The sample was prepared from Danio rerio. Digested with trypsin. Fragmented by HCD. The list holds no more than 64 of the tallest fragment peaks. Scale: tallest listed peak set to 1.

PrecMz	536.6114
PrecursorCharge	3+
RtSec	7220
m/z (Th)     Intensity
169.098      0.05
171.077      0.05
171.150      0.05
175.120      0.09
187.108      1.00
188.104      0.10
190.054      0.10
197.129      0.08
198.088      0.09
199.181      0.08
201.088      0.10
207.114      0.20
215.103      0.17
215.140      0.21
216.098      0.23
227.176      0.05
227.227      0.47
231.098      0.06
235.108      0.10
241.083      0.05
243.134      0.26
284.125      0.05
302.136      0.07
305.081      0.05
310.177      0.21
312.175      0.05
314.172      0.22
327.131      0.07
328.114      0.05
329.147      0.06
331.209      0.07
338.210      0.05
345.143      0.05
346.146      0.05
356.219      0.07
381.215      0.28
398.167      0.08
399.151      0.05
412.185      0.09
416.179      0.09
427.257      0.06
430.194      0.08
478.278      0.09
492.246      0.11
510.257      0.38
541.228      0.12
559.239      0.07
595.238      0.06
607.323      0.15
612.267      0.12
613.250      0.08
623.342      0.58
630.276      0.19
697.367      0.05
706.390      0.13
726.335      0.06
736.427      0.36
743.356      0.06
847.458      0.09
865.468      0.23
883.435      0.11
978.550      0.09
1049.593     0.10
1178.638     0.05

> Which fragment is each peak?
a2 (187.108); internal NT-CO (188.104); internal NT-H2O (198.088); internal IL-CO (199.181); internal EA (201.088); internal AY-CO (207.114); b2 (215.103); internal LE-CO (215.140); internal NT (216.098); internal IL (227.176); internal TE (231.098); internal AY (235.108); internal LE (243.134); internal TEA-H2O (284.125); internal TEA (302.136); y2 (310.177); y5++ (312.175); internal EAL (314.172); internal NTE-H2O (327.131); b3 (329.147); internal LEI-H2O (338.210); internal NTE (345.143); internal LEI (356.219); y3 (381.215); b4-H2O (412.185); internal NTEA (416.179); internal ALEI (427.257); b4 (430.194); y4-H2O (492.246); y4 (510.257); b5-H2O (541.228); b5 (559.239); b6-H2O (612.267); b6-NH3 (613.250); y5 (623.342); b6 (630.276); y12++ (697.367); b7-NH3 (726.335); y6 (736.427); b7 (743.356); y7-H2O (847.458); y7 (865.468); y8 (978.550); y9 (1049.593); y10 (1178.638)

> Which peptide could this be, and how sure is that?
DVNTEALEILEAYK (firm)